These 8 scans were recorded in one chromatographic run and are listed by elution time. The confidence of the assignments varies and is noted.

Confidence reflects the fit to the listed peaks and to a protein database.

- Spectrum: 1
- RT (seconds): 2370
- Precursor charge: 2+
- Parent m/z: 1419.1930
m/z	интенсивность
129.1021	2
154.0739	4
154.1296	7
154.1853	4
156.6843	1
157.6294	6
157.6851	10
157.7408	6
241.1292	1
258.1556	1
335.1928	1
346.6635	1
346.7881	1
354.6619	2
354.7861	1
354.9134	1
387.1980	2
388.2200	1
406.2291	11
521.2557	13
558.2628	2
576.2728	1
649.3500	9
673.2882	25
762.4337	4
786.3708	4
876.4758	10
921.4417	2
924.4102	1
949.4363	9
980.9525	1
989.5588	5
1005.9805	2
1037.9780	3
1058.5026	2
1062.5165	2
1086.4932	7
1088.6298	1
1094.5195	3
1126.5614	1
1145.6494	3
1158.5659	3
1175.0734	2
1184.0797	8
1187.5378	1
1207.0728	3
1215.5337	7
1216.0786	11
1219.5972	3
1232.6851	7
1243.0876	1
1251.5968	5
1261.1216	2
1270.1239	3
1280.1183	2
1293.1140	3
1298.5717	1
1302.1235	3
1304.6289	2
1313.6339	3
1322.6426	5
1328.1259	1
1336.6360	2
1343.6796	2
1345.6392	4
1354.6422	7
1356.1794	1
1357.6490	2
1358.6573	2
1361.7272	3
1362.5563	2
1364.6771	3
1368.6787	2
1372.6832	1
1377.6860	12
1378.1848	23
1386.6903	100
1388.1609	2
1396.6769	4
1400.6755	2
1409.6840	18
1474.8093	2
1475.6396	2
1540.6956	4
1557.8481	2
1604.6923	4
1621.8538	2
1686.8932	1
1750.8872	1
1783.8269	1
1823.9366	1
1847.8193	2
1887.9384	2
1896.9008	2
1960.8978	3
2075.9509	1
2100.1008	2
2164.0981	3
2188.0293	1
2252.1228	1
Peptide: TREGNDLYHEM(+15.99)IESGVINLKDATSK with an M+1 precursor
Est. probability: 0.99
Elemental formula: C119H194N34O44S
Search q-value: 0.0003
Peak assignments: y3 = 335.1928 | y4 = 406.2291 | y5 = 521.2557 | y6 = 649.3500 | y7 = 762.4337 | y8 = 876.4758 | y9 = 989.5588 | y10 = 1088.6298 | y11 = 1145.6494 | y12 = 1232.6851 | y13 = 1361.7272 | y14 = 1474.8093 | y15 = 1621.8538 | y16 = 1750.8872 | y17 = 1887.9384 | y19 = 2164.0981 | b2 = 258.1556 | b3 = 387.1980 | b5 = 558.2628 | b6 = 673.2882 | b7 = 786.3708 | b8 = 949.4363 | b9 = 1086.4932 | b10 = 1215.5337 | b13 = 1604.6923 | b16 = 1847.8193 | b16^2+ = 924.4102 | b17 = 1960.8978 | b17^2+ = 980.9525 | b18^2+ = 1037.9780 | b19 = 2188.0293 | b19^2+ = 1094.5195 | b20^2+ = 1158.5659 | b21^2+ = 1216.0786 | b22^2+ = 1251.5968 | b23^2+ = 1302.1235 | b24^2+ = 1345.6392 | y1-H2O = 129.1021 | y4-H2O = 388.2200 | y15-CH4SO = 1557.8481 | y16-CH4SO = 1686.8932 | y17-CH4SO = 1823.9366 | y19-CH4SO = 2100.1008 | b2-NH3 = 241.1292 | b11-CH4SO = 1298.5717 | b13-CH4SO = 1540.6956 | b16-CH4SO = 1783.8269 | b17-CH4SO = 1896.9008 | b20-CH4SO = 2252.1228 | b21-H2O^2+ = 1207.0728 | b22-NH3^2+ = 1243.0876 | b23-H2O^2+ = 1293.1140 | b24-H2O^2+ = 1336.6360 | a8 = 921.4417 | a9 = 1058.5026 | a10 = 1187.5378 | precursor-CH4SO^2+ = 1386.6903 | precursor-H2O^2+ = 1409.6840

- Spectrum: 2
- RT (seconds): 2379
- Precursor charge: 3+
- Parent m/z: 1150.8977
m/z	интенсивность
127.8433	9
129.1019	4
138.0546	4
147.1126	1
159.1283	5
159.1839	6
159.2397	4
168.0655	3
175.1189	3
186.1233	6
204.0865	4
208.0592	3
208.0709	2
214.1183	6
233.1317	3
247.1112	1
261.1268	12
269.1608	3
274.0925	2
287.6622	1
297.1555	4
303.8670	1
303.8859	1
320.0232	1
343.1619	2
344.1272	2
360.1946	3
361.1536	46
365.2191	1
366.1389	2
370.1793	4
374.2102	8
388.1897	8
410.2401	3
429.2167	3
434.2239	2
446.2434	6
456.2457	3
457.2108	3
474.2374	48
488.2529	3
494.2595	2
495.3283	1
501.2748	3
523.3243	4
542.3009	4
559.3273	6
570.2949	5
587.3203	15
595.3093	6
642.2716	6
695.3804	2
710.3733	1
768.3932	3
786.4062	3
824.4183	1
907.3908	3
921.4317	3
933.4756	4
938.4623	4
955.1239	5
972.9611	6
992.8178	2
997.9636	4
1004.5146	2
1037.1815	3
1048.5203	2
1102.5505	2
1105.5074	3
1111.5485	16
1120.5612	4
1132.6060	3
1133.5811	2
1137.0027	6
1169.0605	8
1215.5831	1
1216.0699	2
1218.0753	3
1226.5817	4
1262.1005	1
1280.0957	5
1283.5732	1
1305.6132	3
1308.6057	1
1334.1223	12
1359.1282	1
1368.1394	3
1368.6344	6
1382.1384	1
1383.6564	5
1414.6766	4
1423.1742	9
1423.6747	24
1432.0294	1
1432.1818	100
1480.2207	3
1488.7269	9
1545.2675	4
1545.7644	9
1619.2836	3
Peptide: NVM(+15.99)LLPVGSADDGAHSQNEKLNRYNYIEGTK with an M+1 precursor
Est. probability: 0.99
Elemental formula: C147H233N43O51S
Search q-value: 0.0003
Peak assignments: y1 = 147.1126 | y4 = 434.2239 | y6 = 710.3733 | y7 = 824.4183 | y19^2+ = 1111.5485 | y20^2+ = 1169.0605 | y21^2+ = 1226.5817 | y22^2+ = 1262.1005 | y23^2+ = 1305.6132 | y24^2+ = 1334.1223 | y25^2+ = 1383.6564 | y26^2+ = 1432.1818 | y27^2+ = 1488.7269 | y28^2+ = 1545.2675 | b2 = 214.1183 | b3 = 361.1536 | b4 = 474.2374 | b5 = 587.3203 | y1-H2O = 129.1019 | y19-H2O^2+ = 1102.5505 | y26-H2O^2+ = 1423.1742 | y26-NH3^2+ = 1423.6747 | y27-NH3^2+ = 1480.2207 | b3-CH4SO = 297.1555 | b3-NH3 = 344.1272 | b4-CH4SO = 410.2401 | b4-NH3 = 457.2108 | b5-CH4SO = 523.3243 | b5-NH3 = 570.2949 | a2 = 186.1233 | a4 = 446.2434 | a5 = 559.3273 | int(M(+15.99)L-CO) = 233.1317 | int(VM(+15.99)) = 247.1112 | int(M(+15.99)L) = 261.1268 | int(VM(+15.99)L) = 360.1946 | int(M(+15.99)LL) = 374.2102 | y28^2+ 13C = 1545.7644

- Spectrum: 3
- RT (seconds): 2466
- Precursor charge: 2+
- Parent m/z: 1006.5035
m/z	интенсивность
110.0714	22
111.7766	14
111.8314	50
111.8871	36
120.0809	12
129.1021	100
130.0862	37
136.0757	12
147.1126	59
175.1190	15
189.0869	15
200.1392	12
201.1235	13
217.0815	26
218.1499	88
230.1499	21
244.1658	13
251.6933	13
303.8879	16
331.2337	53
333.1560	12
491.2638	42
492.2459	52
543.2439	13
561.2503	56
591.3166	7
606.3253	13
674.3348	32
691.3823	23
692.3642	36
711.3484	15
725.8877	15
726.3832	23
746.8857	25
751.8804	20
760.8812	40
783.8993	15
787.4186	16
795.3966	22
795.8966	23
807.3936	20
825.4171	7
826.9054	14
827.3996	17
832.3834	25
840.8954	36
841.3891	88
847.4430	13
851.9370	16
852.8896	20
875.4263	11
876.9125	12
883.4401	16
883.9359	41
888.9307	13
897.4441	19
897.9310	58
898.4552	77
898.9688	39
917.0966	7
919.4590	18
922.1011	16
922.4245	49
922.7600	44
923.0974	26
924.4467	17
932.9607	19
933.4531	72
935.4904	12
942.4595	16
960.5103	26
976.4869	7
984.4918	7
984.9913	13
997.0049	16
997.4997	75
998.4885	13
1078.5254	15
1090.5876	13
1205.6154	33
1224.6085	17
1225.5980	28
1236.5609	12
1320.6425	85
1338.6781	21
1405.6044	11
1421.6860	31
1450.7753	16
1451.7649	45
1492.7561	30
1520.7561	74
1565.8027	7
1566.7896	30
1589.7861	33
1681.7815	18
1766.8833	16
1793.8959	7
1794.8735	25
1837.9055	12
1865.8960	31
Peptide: none found

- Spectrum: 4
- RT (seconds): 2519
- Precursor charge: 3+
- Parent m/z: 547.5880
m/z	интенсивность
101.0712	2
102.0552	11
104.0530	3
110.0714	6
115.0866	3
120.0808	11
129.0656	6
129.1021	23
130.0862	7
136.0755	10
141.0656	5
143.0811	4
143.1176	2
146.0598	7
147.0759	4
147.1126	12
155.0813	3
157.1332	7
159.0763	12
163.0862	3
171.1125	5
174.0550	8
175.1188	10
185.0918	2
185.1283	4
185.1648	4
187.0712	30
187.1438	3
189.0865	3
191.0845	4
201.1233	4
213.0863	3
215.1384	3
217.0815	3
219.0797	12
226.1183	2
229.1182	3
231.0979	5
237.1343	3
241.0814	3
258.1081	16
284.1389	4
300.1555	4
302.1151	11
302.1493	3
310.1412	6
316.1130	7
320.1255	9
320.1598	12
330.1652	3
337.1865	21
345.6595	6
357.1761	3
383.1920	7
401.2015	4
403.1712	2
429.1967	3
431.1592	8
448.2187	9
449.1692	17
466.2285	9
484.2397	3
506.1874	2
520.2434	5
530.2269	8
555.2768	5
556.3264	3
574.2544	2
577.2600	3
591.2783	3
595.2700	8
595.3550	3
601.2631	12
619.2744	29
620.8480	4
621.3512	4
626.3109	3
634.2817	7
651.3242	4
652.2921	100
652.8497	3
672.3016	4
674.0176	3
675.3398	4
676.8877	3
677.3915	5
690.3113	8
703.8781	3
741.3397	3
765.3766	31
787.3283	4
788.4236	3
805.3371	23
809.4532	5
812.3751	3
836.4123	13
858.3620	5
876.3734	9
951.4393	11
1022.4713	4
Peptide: M(+15.99)ATEVAADALGEEW(+3.99)K
Est. probability: 0.90
Elemental formula: C69H109N17O27S
Precursor mass error: +1.3 ppm
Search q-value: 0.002
Peak assignments: y1 = 147.1126 | y2 = 337.1865 | y3 = 466.2285 | y4 = 595.2700 | y5 = 652.2921 | y6 = 765.3766 | y6^2+ = 383.1920 | y7 = 836.4123 | y8 = 951.4393 | y9 = 1022.4713 | b2 = 219.0797 | b3 = 320.1255 | b4 = 449.1692 | b6 = 619.2744 | b7 = 690.3113 | b8 = 805.3371 | b9 = 876.3734 | y1-H2O = 129.1021 | y1-NH3 = 130.0862 | y2-NH3 = 320.1598 | y3-H2O = 448.2187 | y4-H2O = 577.2600 | y5-H2O = 634.2817 | b2-CH4SO = 155.0813 | b3-H2O = 302.1151 | b4-H2O = 431.1592 | b5-CH4SO = 484.2397 | b5-H2O = 530.2269 | b6-CH4SO = 555.2768 | b6-H2O = 601.2631 | b7-CH4SO = 626.3109 | b7-H2O = 672.3016 | b8-CH4SO = 741.3397 | b8-H2O = 787.3283 | b9-CH4SO = 812.3751 | b9-H2O = 858.3620 | a2 = 191.0845 | a6 = 591.2783 | int(AA-CO) = 115.0866 | int(AA) = 143.0811 | int(VA-CO) = 143.1176 | int(AL-CO) = 157.1332 | int(AD-CO) = 159.0763 | int(VA) = 171.1125 | int(AL) = 185.1283 | int(AD) = 187.0712 | int(EV-CO) = 201.1233 | int(TE-H2O) = 213.0863 | int(EV) = 229.1182 | int(TE) = 231.0979 | int(AAD) = 258.1081 | int(EVA) = 300.1555 | int(GEE) = 316.1130 | int(TEV) = 330.1652 | int(VAAD) = 357.1761 | int(ATEV) = 401.2015 | int(LGEE) = 429.1967 | int(GEEW(+3.99)) = 506.1874 | E immonium = 102.0552 | M immonium = 104.0530

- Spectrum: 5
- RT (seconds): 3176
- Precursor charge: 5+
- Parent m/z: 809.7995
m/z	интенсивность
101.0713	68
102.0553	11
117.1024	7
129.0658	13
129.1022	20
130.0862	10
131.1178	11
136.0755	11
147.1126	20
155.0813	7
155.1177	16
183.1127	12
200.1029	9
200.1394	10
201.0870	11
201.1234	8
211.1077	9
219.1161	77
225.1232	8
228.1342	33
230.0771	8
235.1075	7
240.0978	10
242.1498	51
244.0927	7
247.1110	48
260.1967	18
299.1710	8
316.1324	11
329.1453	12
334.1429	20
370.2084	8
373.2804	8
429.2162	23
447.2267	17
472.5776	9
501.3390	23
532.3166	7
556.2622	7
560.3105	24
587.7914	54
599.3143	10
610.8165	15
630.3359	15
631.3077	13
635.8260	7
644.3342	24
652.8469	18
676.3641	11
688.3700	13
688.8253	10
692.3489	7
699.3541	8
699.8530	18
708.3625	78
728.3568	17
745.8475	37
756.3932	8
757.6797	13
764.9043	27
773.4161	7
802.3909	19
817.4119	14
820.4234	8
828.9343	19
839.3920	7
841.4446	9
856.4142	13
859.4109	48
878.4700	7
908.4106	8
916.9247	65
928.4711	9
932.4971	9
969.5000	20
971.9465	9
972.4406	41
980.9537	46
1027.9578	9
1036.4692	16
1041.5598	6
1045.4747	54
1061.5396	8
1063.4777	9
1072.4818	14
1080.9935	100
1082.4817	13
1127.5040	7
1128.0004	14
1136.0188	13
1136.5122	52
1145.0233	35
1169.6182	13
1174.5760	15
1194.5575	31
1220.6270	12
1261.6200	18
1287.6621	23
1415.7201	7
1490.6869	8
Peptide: M(+15.99)VSLLQEKNDLQLQVQAEQDNLNDAEERC(+57.02)DQLIK with an M+1 precursor
Est. probability: 0.99
Elemental formula: C167H279N49O63S2
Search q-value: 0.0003
Peak assignments: y1 = 147.1126 | y2 = 260.1967 | y3 = 373.2804 | y4 = 501.3390 | y7 = 932.4971 | y8 = 1061.5396 | y10 = 1261.6200 | y10^2+ = 631.3077 | y11^2+ = 688.8253 | y12 = 1490.6869 | y12^2+ = 745.8475 | y13^2+ = 802.3909 | y14^2+ = 859.4109 | y15^2+ = 916.9247 | y16^2+ = 980.9537 | y17^2+ = 1045.4747 | y18^2+ = 1080.9935 | y19^2+ = 1145.0233 | y20^2+ = 1194.5575 | y21^3+ = 839.3920 | b2 = 247.1110 | b3 = 334.1429 | b4 = 447.2267 | b5 = 560.3105 | b6 = 688.3700 | b7 = 817.4119 | b10 = 1174.5760 | b10^2+ = 587.7914 | b11 = 1287.6621 | b11^2+ = 644.3342 | b12 = 1415.7201 | b12^2+ = 708.3625 | b13^2+ = 764.9043 | b14^2+ = 828.9343 | b15^2+ = 878.4700 | y1-H2O = 129.1022 | y1-NH3 = 130.0862 | y15-NH3^2+ = 908.4106 | y16-H2O^2+ = 971.9465 | y16-NH3^2+ = 972.4406 | y17-H2O^2+ = 1036.4692 | y18-NH3^2+ = 1072.4818 | y19-H2O^2+ = 1136.0188 | y19-NH3^2+ = 1136.5122 | b2-CH4SO = 183.1127 | b3-H2O = 316.1324 | b4-H2O = 429.2162 | b8-NH3 = 928.4711 | b11-NH3^2+ = 635.8260 | b12-H2O^2+ = 699.3541 | b12-NH3^2+ = 699.8530 | b13-NH3^2+ = 756.3932 | b14-NH3^2+ = 820.4234 | b17-NH3^2+ = 969.5000 | a2 = 219.1161 | a5 = 532.3166 | int(QA) = 200.1029 | int(QV-CO) = 200.1394 | int(AE) = 201.0870 | int(SL) = 201.1234 | int(QV) = 228.1342 | int(ND) = 230.0771 | int(LQ) = 242.1498 | int(QD) = 244.0927 | int(VQA) = 299.1710 | int(QAE) = 329.1453 | int(QLQ) = 370.2084 | Q immonium = 101.0713 | E immonium = 102.0553

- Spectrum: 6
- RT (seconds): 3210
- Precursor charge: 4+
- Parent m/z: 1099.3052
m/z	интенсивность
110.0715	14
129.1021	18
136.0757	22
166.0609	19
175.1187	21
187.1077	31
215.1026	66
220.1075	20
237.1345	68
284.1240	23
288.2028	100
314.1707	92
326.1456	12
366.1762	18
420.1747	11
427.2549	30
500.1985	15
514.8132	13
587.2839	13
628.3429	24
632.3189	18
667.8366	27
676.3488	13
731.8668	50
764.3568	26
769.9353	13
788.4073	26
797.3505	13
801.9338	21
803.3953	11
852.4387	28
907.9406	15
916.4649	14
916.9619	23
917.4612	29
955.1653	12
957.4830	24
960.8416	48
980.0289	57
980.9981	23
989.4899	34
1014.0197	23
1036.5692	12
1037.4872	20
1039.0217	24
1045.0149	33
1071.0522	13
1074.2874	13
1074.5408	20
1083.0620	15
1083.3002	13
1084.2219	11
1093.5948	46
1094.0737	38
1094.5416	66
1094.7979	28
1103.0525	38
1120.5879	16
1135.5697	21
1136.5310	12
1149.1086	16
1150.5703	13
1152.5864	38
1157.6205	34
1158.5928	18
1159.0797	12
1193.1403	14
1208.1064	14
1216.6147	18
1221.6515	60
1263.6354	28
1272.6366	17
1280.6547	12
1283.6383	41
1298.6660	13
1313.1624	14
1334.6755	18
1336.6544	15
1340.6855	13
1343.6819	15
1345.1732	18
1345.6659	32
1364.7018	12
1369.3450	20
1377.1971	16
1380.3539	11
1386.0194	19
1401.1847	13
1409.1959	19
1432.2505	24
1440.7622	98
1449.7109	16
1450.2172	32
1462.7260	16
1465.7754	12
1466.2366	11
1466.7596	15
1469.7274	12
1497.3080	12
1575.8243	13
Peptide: VHEEEIRELQAQLQEQQVQVEMDM(+15.99)SKPDLTAALRDIR with an M+2 precursor
Est. probability: 0.90
Could also be: VHEEEIRELQAQLQEQQVQVEM(+15.99)DMSKPDLTAALRDIR with an M+2 precursor (0.05)
The peaks do not settle the modification site.
Elemental formula: C184H307N55O65S2
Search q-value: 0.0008
Peak assignments under the best match: y1 = 175.1187 | y2 = 288.2028 | y9^2+ = 514.8132 | y14^2+ = 801.9338 | y17^2+ = 989.4899 | y18^2+ = 1039.0217 | y19^2+ = 1103.0525 | y20^2+ = 1152.5864 | y21^2+ = 1216.6147 | y22^2+ = 1280.6547 | y23^2+ = 1345.1732 | y24^2+ = 1409.1959 | y35^3+ = 1386.0194 | b2 = 237.1345 | b3 = 366.1762 | b9 = 1135.5697 | b10 = 1263.6354 | b10^2+ = 632.3189 | b11 = 1334.6755 | b11^2+ = 667.8366 | b12 = 1462.7260 | b12^2+ = 731.8668 | b13 = 1575.8243 | b13^2+ = 788.4073 | b14^2+ = 852.4387 | b15^2+ = 916.9619 | b17^2+ = 1045.0149 | b18^2+ = 1094.5416 | b20^2+ = 1208.1064 | b21^2+ = 1272.6366 | y14-CH4SO^2+ = 769.9353 | y19-CH4SO^2+ = 1071.0522 | y20-CH4SO^2+ = 1120.5879 | y23-CH4SO^2+ = 1313.1624 | y23-NH3^2+ = 1336.6544 | y24-CH4SO^2+ = 1377.1971 | H immonium = 110.0715 | b15^2+ 13C = 917.4612 | y23^2+ 13C = 1345.6659

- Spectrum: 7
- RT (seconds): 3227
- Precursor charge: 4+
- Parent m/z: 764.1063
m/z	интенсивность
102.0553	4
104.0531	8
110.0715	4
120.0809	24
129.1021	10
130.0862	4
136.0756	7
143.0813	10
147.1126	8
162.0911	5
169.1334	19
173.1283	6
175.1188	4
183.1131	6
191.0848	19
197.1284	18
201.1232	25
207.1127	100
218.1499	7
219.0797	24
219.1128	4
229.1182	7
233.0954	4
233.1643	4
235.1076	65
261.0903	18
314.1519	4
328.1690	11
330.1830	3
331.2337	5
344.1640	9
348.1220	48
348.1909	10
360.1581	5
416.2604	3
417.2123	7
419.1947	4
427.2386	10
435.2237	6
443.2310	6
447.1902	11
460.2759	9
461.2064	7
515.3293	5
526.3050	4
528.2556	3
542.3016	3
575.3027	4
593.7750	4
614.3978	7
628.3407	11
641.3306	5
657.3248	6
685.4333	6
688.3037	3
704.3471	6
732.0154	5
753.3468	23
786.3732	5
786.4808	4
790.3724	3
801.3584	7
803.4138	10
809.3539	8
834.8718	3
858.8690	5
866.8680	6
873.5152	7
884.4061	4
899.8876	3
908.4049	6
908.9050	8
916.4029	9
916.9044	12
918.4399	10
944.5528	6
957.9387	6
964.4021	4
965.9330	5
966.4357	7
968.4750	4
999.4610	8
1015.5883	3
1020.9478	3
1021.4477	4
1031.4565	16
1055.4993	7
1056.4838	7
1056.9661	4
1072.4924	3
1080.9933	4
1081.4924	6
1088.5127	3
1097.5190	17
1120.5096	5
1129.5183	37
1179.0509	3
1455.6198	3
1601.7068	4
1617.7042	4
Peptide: SFISM(+15.99)EVPVMVVN(+0.98)GKDDMHDVEDELAK with an M+2 precursor
Est. probability: 0.90
Elemental formula: C130H207N31O47S3
Peak assignments: y1 = 147.1126 | y2 = 218.1499 | y3 = 331.2337 | y4 = 460.2759 | y5 = 575.3027 | y6 = 704.3471 | y7 = 803.4138 | y8 = 918.4399 | y9 = 1055.4993 | y9^2+ = 528.2556 | y10^2+ = 593.7750 | y14 = 1601.7068 | y14^2+ = 801.3584 | y15^2+ = 858.8690 | y16^2+ = 908.4049 | y17^2+ = 957.9387 | b2 = 235.1076 | b3 = 348.1909 | b4 = 435.2237 | y1-H2O = 129.1021 | y1-NH3 = 130.0862 | y2-NH3 = 201.1232 | y6-NH3^2+ = 344.1640 | y16-NH3^2+ = 899.8876 | b3-H2O = 330.1830 | b4-H2O = 417.2123 | a2 = 207.1127 | int(PVM) = 328.1690 | int(VPVM) = 427.2386 | int(PVMVV) = 526.3050 | int(PVMVVN(+0.98)) = 641.3306 | E immonium = 102.0553 | M immonium = 104.0531 | H immonium = 110.0715 | F immonium = 120.0809 | y16^2+ 13C = 908.9050

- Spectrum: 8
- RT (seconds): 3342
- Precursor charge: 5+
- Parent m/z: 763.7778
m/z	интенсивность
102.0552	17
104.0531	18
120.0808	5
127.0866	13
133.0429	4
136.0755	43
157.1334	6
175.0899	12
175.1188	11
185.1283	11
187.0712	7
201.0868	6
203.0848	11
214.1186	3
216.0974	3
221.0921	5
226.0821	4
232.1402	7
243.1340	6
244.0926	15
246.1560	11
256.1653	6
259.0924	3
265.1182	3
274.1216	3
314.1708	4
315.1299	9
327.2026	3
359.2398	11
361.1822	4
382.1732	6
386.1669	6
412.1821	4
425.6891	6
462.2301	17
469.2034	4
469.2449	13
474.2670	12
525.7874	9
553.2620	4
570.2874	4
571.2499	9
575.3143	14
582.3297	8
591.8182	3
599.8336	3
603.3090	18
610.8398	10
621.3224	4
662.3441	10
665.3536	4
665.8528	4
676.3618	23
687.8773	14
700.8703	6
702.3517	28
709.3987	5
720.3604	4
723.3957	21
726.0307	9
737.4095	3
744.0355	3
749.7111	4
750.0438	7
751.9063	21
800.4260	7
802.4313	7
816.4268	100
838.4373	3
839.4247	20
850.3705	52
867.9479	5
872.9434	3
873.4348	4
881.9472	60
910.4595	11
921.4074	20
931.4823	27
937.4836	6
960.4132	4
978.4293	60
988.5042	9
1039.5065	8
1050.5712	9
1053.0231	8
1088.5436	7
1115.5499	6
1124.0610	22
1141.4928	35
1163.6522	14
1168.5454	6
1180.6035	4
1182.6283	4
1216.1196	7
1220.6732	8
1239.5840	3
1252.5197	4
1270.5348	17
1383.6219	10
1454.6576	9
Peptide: STDRVLGAHILGPGAGEMVNEAALALEYGASC(+57.02)EDIAR with an M+1 precursor
Est. probability: 0.99
Elemental formula: C161H261N47O56S2
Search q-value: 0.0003
Peak assignments: y1 = 175.1188 | y2 = 246.1560 | y3 = 359.2398 | y4 = 474.2670 | y5 = 603.3090 | y6^2+ = 382.1732 | y7 = 850.3705 | y7^2+ = 425.6891 | y8 = 921.4074 | y9 = 978.4293 | y10 = 1141.4928 | y10^2+ = 571.2499 | y11 = 1270.5348 | y12 = 1383.6219 | y13 = 1454.6576 | b8 = 800.4260 | b9 = 937.4836 | b9^2+ = 469.2449 | b10 = 1050.5712 | b10^2+ = 525.7874 | b11 = 1163.6522 | b11^2+ = 582.3297 | b12 = 1220.6732 | b12^2+ = 610.8398 | b14^2+ = 687.8773 | b15^2+ = 723.3957 | b16^2+ = 751.9063 | b17^2+ = 816.4268 | b18^2+ = 881.9472 | b19^2+ = 931.4823 | b19^3+ = 621.3224 | b20^2+ = 988.5042 | b21^2+ = 1053.0231 | b21^3+ = 702.3517 | b22^2+ = 1088.5436 | b22^3+ = 726.0307 | b23^2+ = 1124.0610 | b23^3+ = 749.7111 | b24^2+ = 1180.6035 | b25^2+ = 1216.1196 | y9-H2O = 960.4132 | y11-H2O = 1252.5197 | b18-H2O^2+ = 872.9434 | b18-NH3^2+ = 873.4348 | b23-NH3^2+ = 1115.5499 | int(AL-CO) = 157.1334 | int(AL) = 185.1283 | int(GE) = 187.0712 | int(EA) = 201.0868 | int(VN) = 214.1186 | int(GAS) = 216.0974 | int(YG) = 221.0921 | int(NE-H2O) = 226.0821 | int(LE) = 243.1340 | int(NE) = 244.0926 | int(AAL) = 256.1653 | int(ALE) = 314.1708 | int(NEA) = 315.1299 | int(AALA) = 327.2026 | int(NEAA) = 386.1669 | int(PGAGE) = 412.1821 | E immonium = 102.0552 | M immonium = 104.0531 | C(cam) immonium = 133.0429 | Y immonium = 136.0755 | b23^3+ 13C = 750.0438

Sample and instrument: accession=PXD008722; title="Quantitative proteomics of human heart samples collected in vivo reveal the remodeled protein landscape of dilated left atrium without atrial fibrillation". The specimen is from Homo sapiens. Sample conditions: material: right atrium biopsy; clinical group: mitral valve regurgitation; fraction: 11. Digestion enzyme: trypsin. The measurements used Q Exactive as the mass spectrometer and HCD for fragmentation.